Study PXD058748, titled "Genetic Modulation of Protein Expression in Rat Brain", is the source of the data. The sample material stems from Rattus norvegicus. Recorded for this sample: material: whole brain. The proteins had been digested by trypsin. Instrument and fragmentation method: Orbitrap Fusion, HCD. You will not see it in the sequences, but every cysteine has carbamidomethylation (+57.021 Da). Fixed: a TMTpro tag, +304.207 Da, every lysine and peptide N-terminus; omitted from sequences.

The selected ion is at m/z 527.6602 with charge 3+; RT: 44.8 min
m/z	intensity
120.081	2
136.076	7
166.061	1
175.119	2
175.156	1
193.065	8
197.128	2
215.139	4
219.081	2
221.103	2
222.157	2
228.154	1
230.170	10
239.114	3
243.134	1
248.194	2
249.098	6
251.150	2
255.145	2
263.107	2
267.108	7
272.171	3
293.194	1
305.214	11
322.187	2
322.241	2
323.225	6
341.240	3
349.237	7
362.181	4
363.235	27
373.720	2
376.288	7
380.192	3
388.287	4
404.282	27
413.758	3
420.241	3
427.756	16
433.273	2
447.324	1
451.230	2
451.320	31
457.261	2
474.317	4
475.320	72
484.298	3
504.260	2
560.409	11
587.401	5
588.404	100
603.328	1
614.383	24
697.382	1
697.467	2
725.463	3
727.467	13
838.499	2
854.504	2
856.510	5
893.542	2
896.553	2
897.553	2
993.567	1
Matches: {"VALHELYK": "99%"}
Modifications: only the fixed ones; Formula: C62[13C]14H123N13[15N]4O18; Cleavages seen: 7 of 7; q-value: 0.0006; Species: Rattus norvegicus; Order not shown by the fragments: none
Fragment annotation:
588.404: b3
475.320: b2
451.320: y1
404.282: b1
363.235: b4(2+)
614.383: y2
427.756: b5(2+)
727.467: y3
560.409: a3
305.214: whole tag
267.108: internal HE
136.076: imm(Y)
376.288: a1
249.098: internal HE-18
856.510: y4
215.139: internal EL-28
362.181: internal LHE-18
725.463: b4
239.114: internal HE-28
380.192: internal LHE
484.298: b6(2+)
420.241: y4-17(2+)
251.150: internal LH
697.467: a4
854.504: b5
838.499: y4-18
451.230: internal ALHE
322.187: internal ALH
993.567: y5
243.134: internal EL
447.324: a2